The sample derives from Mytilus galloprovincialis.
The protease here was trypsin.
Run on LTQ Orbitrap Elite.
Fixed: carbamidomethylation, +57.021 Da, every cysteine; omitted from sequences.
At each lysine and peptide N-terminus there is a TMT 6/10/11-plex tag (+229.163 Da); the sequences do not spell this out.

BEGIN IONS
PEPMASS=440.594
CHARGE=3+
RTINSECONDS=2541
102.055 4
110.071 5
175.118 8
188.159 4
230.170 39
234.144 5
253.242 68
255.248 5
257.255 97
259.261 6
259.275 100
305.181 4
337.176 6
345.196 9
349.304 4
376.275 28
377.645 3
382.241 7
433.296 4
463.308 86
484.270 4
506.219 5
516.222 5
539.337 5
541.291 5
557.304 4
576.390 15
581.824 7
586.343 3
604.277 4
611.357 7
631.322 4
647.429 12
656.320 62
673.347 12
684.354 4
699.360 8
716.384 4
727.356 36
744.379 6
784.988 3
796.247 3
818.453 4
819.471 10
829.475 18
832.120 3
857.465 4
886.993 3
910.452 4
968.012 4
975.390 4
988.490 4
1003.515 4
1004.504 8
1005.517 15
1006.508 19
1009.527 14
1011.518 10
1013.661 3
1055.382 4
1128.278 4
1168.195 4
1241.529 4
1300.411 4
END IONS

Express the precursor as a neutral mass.
1318.760 Da, i.e. (m/z − 1.00728) × 3.

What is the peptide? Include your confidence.
- DRGDAISK, probability 0.99

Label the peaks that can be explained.
| m/z | ion |
|---|---|
| 376.275 | y1 |
| 463.308 | y2 |
| 576.390 | y3 |
| 647.429 | y4 |
| 819.471 | y6 |
| 345.196 | b1 |
| 673.347 | b4 |
| 337.176 | b4++ |
| 744.379 | b5 |
| 857.465 | b6 |
| 484.270 | b2-NH3 |
| 541.291 | b3-NH3 |
| 656.320 | b4-NH3 |
| 727.356 | b5-NH3 |
| 716.384 | a5 |
| 829.475 | a6 |
| 230.170 | tag ion |

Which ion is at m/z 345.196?
For m/z 345.196, the assignment is b1: the first residue (D), charge 1+.

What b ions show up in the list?
b1, b4, b5 and b6.

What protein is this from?
Ras-related protein Rab-10 (MGAL_10B063610, A0A8B6E2U8), residues 135 to 142.

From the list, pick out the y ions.
y1, y2, y3, y4 and y6.